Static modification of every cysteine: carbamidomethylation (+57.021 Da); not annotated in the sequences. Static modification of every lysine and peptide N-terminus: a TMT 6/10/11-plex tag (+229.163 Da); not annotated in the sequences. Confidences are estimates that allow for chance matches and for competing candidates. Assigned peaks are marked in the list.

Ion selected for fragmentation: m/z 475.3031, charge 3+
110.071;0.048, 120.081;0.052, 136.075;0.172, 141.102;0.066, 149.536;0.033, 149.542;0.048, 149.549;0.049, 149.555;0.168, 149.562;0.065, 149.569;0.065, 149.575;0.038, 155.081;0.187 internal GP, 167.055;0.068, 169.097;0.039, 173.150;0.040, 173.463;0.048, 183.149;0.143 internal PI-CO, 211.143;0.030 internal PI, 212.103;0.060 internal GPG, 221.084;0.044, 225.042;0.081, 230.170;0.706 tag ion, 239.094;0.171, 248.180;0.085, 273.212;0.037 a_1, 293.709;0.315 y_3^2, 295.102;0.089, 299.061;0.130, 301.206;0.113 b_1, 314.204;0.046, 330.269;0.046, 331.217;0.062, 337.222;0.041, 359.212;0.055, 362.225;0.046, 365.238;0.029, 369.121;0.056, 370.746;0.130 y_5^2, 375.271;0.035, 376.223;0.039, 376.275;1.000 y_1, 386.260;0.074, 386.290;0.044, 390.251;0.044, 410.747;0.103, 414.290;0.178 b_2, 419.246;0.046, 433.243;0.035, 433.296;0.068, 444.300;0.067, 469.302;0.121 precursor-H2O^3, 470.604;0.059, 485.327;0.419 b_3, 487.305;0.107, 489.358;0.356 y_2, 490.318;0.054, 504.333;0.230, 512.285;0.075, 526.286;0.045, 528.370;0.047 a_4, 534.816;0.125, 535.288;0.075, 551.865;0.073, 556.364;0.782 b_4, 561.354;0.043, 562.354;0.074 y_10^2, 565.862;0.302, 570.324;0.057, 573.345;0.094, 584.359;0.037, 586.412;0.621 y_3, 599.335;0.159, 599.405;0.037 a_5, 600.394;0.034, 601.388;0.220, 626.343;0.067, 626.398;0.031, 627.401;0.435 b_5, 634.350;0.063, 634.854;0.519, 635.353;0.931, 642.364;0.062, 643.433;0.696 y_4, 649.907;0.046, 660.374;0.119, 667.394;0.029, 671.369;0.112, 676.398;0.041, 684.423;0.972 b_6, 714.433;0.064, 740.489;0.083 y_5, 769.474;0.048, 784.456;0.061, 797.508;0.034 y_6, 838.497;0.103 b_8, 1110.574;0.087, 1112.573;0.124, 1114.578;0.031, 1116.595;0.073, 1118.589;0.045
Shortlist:
#1 AIAAAGPGPIK - firm, 99%
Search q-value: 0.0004
Source protein: DUF2433 domain-containing protein (CTHT_0043510, G0S8V0)
Position in protein: 209-219
Species: Chaetomium thermophilum
Measured neutral mass: 1422.887 Da
Order not fixed by the main ion series: none

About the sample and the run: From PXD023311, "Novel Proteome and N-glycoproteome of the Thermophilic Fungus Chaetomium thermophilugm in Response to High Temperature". This sample is of Thermochaetoides thermophila origin. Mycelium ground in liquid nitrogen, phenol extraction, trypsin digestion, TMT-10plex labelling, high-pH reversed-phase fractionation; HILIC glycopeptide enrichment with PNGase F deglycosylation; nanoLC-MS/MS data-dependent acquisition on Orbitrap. The sample: strain: CGMCC 3.17990; material: mycelium; medium: CCM medium; time: 3 days growth; temperature: 30, 50 and 55 °C mixed in one TMT set; fraction: 2. The protease used was trypsin. Recorded with HCD fragmentation (instrument: Q Exactive Plus).